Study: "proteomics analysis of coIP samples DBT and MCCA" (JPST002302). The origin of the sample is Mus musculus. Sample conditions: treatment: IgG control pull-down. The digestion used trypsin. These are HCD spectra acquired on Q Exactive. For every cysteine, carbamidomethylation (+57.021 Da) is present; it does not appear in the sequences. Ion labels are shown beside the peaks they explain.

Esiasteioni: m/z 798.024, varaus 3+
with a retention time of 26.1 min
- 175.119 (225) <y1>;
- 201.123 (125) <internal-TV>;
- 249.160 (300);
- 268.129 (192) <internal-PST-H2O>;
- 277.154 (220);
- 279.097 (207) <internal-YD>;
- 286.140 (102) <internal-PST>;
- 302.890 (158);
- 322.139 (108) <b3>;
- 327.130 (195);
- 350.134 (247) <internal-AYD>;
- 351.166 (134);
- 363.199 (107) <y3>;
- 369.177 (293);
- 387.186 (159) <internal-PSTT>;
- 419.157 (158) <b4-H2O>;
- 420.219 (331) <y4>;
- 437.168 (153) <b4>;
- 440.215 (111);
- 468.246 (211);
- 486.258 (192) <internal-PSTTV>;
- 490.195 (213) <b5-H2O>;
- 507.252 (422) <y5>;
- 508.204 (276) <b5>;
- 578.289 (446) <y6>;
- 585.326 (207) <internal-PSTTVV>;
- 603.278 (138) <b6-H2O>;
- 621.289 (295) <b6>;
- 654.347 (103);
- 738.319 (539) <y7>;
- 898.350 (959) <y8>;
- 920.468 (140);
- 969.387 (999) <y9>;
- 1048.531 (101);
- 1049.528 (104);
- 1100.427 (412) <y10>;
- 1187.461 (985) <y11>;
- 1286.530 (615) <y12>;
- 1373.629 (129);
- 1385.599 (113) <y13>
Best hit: SAYDALPSTTVVSMACCASGSTR, very high, 99%
Calculated monoisotopic mass: 2391.0505 Da
Share of listed intensity explained: 80%
Bond coverage: 16 of 22
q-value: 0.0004
Protein match: Glycogen debranching enzyme (Agl, F8VPN4)
Location: 636-658
Taxon: Mus musculus